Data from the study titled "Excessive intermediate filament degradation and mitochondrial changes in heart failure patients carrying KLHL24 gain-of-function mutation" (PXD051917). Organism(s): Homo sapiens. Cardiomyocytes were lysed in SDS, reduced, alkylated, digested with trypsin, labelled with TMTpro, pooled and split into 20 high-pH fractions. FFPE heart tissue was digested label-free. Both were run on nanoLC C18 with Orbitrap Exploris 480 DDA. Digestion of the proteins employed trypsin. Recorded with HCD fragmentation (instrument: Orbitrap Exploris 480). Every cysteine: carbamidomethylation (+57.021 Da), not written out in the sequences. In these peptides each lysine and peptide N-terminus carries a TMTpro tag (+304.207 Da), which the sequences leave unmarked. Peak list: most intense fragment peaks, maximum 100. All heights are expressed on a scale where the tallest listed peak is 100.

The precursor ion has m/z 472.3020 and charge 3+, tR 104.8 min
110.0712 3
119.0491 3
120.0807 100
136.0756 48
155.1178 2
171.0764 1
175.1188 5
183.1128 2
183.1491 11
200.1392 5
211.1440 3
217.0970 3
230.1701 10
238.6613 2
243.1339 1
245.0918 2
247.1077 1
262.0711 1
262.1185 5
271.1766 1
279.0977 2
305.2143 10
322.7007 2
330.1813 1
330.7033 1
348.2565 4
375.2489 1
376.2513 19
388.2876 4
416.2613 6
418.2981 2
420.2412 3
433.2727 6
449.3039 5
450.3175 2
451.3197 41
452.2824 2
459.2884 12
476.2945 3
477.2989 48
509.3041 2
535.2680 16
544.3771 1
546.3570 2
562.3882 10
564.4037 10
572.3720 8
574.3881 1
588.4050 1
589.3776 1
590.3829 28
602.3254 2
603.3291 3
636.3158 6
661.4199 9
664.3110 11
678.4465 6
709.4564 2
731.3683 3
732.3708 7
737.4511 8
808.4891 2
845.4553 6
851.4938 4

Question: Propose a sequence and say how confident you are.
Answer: ATIFNLK
How sure: firm

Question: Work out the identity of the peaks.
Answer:
y_1 451.3197
y_2 564.4037
y_3 678.4465
b_1 376.2513
b_2 477.2989
b_3 590.3829
b_4 737.4511
b_5 851.4938
y_3-17 661.4199
y_4-17 808.4891
b_2-18 459.2884
b_3-18 572.3720
a_1 348.2565
a_2 449.3039
a_3 562.3882
a_4 709.4564
internal-FN 262.1185
F immonium 120.0807
intact tag 305.2143

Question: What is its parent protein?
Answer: Eukaryotic translation initiation factor 2A (EIF2A, Q9BY44), residues 299 to 305.

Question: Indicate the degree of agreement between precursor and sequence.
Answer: Theoretical m/z 472.3020; mass error +0.1 ppm.